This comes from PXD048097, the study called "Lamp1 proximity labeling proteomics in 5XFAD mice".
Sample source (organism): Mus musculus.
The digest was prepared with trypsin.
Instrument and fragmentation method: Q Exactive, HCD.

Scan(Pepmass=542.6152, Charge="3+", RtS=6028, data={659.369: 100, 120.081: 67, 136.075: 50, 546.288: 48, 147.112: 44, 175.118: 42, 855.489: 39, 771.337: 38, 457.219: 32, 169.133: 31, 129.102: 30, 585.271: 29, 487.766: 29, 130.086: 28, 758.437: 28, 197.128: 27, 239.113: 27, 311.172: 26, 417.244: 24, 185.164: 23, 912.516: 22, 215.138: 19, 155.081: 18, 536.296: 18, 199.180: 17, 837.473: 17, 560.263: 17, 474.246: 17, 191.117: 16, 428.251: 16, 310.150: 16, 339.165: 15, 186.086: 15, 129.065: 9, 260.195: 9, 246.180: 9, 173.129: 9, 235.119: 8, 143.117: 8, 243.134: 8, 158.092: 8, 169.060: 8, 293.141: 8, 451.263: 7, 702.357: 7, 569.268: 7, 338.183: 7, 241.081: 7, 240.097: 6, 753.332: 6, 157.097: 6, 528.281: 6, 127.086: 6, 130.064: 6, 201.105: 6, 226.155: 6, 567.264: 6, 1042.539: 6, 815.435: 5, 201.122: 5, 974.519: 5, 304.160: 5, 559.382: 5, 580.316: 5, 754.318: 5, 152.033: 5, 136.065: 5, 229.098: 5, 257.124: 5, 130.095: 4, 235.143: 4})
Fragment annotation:
| m/z | ion |
|---|---|
| 120.081 | F immonium |
| 127.086 | int(GP-CO) |
| 155.081 | int(GP) |
| 158.092 | y1-NH3 |
| 169.133 | int(PV-CO) |
| 175.118 | y1 |
| 197.128 | int(PV) |
| 215.138 | int(LE-CO) |
| 239.113 | b2 |
| 243.134 | int(LE) |
| 293.141 | b5++ |
| 304.160 | y2 |
| 310.150 | b3 |
| 417.244 | y3 |
| 428.251 | y7++ |
| 457.219 | b4 |
| 546.288 | y4 |
| 567.264 | b5-H2O |
| 585.271 | b5 |
| 659.369 | y5 |
| 753.332 | b7-H2O |
| 754.318 | b7-NH3 |
| 758.437 | y6 |
| 771.337 | b7 |
| 837.473 | y7-H2O |
| 855.489 | y7 |
| 912.516 | y8 |
Suggested sequence: HTAFQEGPVLELER
P(correct): 0.99
Not ruled out: none close
PTMs: none
Chemical formula: C72H112N20O23
Monoisotopic mass: 1624.8209 Da
Error: +1.8 ppm
Bonds covered: 12 of 13
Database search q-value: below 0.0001
Taxon: Mus musculus
Observed mass: 1624.824 Da
Residues whose order the peaks leave open: H1-T2